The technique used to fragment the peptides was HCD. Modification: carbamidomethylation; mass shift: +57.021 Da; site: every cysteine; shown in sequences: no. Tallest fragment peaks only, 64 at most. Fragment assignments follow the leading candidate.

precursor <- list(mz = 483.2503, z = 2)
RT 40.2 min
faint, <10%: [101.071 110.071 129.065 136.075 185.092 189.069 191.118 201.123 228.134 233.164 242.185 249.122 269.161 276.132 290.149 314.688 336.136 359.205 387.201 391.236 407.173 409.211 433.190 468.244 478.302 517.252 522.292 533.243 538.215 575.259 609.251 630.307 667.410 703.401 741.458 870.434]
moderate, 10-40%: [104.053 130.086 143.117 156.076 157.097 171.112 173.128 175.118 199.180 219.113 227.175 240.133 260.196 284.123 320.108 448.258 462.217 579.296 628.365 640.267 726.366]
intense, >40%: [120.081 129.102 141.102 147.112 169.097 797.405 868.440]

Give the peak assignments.
147.112 is y1, 260.196 is y2, 391.236 is y3, 448.258 is y4, 579.296 is y5, 290.149 is y5²⁺, 726.366 is y6, 797.405 is y7, 868.440 is y8, 169.097 is b2, 240.133 is b3, 387.201 is b4, 575.259 is b6, 129.102 is y1-H2O, 130.086 is y1-NH3, 242.185 is y2-H2O, 141.102 is a2, 359.205 is a4, 189.069 is internal-MG, 191.118 is internal-AF-CO, 219.113 is internal-AF, 320.108 is internal-MGM, 336.136 is internal-FMG, 407.173 is internal-AFMG, 433.190 is internal-MGML, 104.053 is imm(M), 120.081 is imm(F)

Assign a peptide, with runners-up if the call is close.
PAAFMGMLK (confidence 0.99)

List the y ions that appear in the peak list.
y1, y2, y3, y4, y5, y6, y7 and y8.